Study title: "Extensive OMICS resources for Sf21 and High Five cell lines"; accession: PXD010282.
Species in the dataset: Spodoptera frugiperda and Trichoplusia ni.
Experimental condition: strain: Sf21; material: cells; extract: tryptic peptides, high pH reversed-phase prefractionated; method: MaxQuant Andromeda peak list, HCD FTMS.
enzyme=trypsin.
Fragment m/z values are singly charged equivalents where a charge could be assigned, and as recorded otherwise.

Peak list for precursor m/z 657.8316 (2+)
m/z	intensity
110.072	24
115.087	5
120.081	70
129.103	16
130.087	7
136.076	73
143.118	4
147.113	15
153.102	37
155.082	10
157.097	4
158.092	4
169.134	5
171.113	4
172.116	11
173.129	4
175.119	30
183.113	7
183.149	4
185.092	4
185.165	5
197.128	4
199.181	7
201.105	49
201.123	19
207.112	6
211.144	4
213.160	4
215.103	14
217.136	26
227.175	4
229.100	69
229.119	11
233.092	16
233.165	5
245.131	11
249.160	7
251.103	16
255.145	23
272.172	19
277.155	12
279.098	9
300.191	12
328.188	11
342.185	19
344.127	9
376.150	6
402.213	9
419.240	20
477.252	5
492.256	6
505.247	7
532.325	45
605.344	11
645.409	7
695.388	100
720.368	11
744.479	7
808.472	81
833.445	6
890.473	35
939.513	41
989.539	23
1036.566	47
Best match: YDPMIYIFPR
Certainty: 99%
Other contenders: none close
Mods: none; Elemental formula: C64H91N13O15S; Theoretical neutral mass: 1313.6478 Da; Error: +0.6 ppm; Intensity explained: 67%; Order not shown by the fragments: Y1-D2
Ions assigned: 120.081 F immonium | 136.076 Y immonium | 158.092 y1-NH3 | 175.119 y1 | 201.105 int(PM-CO) | 217.136 int(MI-CO) | 229.100 int(PM) | 245.131 int(MI) | 249.160 int(IY-CO) | 251.103 a2 | 255.145 y2-NH3 | 272.172 y2 | 277.155 int(IY) | 279.098 b2 | 342.185 int(PMI) | 344.127 int(DPM) | 376.150 b3 | 402.213 y3-NH3 | 419.240 y3 | 505.247 int(PMIY) | 532.325 y4 | 695.388 y5 | 808.472 y6 | 939.513 y7 | 1036.566 y8